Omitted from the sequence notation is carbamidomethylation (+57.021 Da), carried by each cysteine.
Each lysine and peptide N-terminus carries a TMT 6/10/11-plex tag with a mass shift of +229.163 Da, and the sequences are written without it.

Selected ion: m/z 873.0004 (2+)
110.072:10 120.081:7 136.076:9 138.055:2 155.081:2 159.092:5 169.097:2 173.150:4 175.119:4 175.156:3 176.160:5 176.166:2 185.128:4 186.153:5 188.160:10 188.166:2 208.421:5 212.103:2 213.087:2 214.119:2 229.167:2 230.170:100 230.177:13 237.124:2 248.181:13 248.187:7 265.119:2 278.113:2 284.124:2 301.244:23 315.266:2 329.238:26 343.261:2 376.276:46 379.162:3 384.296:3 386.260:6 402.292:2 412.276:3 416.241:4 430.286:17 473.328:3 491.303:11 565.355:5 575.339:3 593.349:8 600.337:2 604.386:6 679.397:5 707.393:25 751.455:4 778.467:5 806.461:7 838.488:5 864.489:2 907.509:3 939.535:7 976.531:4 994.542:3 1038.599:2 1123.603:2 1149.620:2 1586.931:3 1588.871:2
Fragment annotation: 120.081 = imm(F) | 136.076 = imm(Y) | 214.119 = internal NV | 230.170 = whole tag | 237.124 = internal TY-CO | 265.119 = internal TY | 278.113 = internal YN | 301.244 = a1 | 329.238 = b1 | 376.276 = y1 | 379.162 = internal TYN | 402.292 = a2 | 412.276 = b2-H2O | 430.286 = b2 | 491.303 = y2 | 565.355 = a3 | 575.339 = b3-H2O | 593.349 = b3 | 604.386 = y3 | 679.397 = a4 | 707.393 = b4 | 751.455 = y4 | 778.467 = a5 | 806.461 = b5 | 838.488 = y5 | 864.489 = parent-NH3^2+ | 907.509 = b6 | 939.535 = y6 | 976.531 = b7-H2O | 994.542 = b7 | 1038.599 = y7 | 1123.603 = b8-H2O
What it could be:
- VTYNVTSFIDK - 99%
Modified residues: only the fixed ones | Intensity explained: 72% | Cleavages seen: 10 of 10 | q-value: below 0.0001 | Taxon: Homo sapiens | Order not shown by the fragments: none

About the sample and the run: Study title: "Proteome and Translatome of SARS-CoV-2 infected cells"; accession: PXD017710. Sample species: Homo sapiens. Conditions of this sample: run type: fraction series; material: cells; fraction: 6. Proteins were cut into peptides with trypsin. Fragmentation: HCD; instrument: Q Exactive HF.